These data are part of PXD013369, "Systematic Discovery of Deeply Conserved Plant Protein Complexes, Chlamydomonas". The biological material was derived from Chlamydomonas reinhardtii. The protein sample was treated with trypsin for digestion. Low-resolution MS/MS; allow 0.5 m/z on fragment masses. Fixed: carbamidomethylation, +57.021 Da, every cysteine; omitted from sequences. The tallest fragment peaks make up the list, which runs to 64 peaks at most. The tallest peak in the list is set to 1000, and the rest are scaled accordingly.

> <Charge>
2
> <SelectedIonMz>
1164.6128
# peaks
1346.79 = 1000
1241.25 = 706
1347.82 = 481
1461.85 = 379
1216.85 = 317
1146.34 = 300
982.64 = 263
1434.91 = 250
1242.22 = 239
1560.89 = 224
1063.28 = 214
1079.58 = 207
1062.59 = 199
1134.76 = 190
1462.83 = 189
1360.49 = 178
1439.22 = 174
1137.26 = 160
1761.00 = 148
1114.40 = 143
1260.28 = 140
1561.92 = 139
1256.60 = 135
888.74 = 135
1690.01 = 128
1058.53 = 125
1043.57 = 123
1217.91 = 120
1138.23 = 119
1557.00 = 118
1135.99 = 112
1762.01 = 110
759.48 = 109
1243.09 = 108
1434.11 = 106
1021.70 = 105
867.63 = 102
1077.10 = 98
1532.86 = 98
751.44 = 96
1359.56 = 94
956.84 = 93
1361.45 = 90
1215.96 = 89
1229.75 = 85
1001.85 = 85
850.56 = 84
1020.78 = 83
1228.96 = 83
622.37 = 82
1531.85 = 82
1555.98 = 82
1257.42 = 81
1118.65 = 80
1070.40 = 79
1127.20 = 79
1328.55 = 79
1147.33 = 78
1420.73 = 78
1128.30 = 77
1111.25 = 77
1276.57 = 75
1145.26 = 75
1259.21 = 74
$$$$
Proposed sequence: VLNAGLAEVDPDLFDIIEKEK
Confidence in the match: 99%
Not ruled out: none close
Molecular formula: C105H170N24O35
Monoisotopic mass: 2327.2260 Da
Mass error: -6.4 ppm
Bond coverage: 10 of 20
Observed mass: 2327.211 Da
Residues the ladder does not order: V1-N3, A4-L6, F14-D15, I16-K21
Fragment assignments:
b7-NH3 622.37
b8-NH3 751.44
y6 759.48
b9-NH3 850.56
b9 867.63
b10 982.64
y18++ 1001.85
y8 1021.70
b11-NH3 1062.59
b11 1079.58
y9 1134.76
y11 1346.79
y11 13C 1347.82
y12 1461.85
y12 13C 1462.83
y13 1560.89
y13 13C 1561.92
y14 1690.01
y15 1761.00
y15 13C 1762.01